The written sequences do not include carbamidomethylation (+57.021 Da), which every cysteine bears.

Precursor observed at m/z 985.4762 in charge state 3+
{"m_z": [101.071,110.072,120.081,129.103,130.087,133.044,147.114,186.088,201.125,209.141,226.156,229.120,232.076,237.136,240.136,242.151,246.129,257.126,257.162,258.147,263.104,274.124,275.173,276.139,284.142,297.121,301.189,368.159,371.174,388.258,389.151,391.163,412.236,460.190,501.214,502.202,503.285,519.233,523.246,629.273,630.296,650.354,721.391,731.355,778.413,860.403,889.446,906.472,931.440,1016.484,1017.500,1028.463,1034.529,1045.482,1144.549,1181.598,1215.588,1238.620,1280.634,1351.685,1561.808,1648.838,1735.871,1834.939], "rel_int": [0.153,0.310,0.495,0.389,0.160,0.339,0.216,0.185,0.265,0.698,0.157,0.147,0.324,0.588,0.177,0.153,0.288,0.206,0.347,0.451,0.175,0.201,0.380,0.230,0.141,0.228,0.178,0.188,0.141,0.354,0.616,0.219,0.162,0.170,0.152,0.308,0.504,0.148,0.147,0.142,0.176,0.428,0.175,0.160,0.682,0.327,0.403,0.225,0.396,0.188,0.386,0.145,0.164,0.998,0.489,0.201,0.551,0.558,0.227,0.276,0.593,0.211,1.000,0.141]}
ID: KPWSMTEANVACLDLGFQQGAFDIQK, 99%
Modifications: only the fixed ones
Formula: C131H200N34O40S2
Monoisotopic mass: 2953.4102 Da
Mass error: -1.2 ppm
Matched intensity: 73%
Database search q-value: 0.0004
Precursor neutral mass: 2953.407 Da
Stretches of unproven order: K1-P2, S4-T6, C12-L15
Ions assigned:
147.114: y1 +K
275.173: y2 +Q
388.258: y3 +I
503.285: y4 +D
650.354: y5 +F
721.391: y6 +A
778.413: y7 +G
906.472: y8 +Q
1034.529: y9 +Q
1181.598: y10 +F
1238.620: y11 +G
226.156: b2 +KP
412.236: b3 +W
731.355: b6 +SMT
860.403: b7 +E
931.440: b8 +A
1045.482: b9 +N
523.246: b9 2+
1144.549: b10 +V
1215.588: b11 +A
129.103: y1-H2O
130.087: y1-NH3
257.162: y2-H2O
258.147: y2-NH3
889.446: y8-NH3
1017.500: y9-NH3
1561.808: y14-H2O
1028.463: b9-NH3
1016.484: b18-NH3 2+
186.088: AN internal
201.125: LD-CO internal
229.120: LD internal
232.076: AC internal
242.151: IQ internal
246.129: CL-CO internal
257.126: QQ internal
263.104: FD internal
274.124: CL internal
284.142: PW internal
371.174: PWS internal
389.151: CLD internal
391.163: GAFD internal
460.190: ACLD internal
101.071: immonium Q
120.081: immonium F
133.044: immonium C(cam)

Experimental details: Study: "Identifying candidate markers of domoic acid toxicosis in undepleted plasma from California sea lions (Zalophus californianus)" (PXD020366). The biological source of the sample is Zalophus californianus. Sample details: material: plasma, undepleted. Digested with trypsin. MS used: Orbitrap Fusion Lumos.